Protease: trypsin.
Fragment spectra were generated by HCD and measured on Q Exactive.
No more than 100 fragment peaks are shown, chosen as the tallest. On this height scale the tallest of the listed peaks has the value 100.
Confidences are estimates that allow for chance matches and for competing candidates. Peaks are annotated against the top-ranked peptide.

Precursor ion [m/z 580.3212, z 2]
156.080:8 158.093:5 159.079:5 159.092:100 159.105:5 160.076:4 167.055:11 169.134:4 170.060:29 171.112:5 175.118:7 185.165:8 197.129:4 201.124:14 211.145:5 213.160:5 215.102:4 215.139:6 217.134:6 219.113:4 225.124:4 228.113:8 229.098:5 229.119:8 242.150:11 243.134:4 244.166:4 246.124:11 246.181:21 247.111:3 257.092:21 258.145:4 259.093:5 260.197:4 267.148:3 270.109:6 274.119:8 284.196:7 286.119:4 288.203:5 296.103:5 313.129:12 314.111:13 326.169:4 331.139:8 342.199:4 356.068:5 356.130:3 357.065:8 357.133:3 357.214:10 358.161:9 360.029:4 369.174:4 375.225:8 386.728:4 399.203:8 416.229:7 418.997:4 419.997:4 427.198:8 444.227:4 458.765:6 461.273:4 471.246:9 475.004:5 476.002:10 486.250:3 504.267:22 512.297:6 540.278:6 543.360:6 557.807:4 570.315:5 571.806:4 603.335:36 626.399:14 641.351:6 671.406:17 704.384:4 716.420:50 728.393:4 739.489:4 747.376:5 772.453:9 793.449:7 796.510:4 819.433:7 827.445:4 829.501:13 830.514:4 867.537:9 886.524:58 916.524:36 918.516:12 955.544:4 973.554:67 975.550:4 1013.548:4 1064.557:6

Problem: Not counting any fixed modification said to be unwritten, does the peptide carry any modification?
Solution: Modifications to report: none.

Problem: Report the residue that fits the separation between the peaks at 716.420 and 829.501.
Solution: Gap 113.081: leucine or isoleucine (L/I), residue mass 113.084.

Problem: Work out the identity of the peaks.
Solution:
159.092 → imm(W)
171.112 → internal GL
185.165 → internal LV-28
201.124 → internal VE-28
213.160 → internal LV
229.119 → internal VE
246.124 → a2
246.181 → y2
258.145 → internal SGL
259.093 → internal EE
274.119 → b2
284.196 → internal GLL
313.129 → b3-18
331.139 → b3
357.214 → y3-18
358.161 → internal VEE
375.225 → y3
416.229 → a4
444.227 → b4
471.246 → internal LVEE
486.250 → y4-18
504.267 → y4
571.806 → precursor-17^2+
603.335 → y5
716.420 → y6
829.501 → y7
886.524 → y8
955.544 → y9-18
973.554 → y9

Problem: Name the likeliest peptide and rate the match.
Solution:
#1 WSGLLVEEVK | 99%

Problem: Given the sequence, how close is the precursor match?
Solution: The calculated m/z is 580.3215, so the error is -0.5 ppm.

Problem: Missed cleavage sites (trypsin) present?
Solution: No site was missed.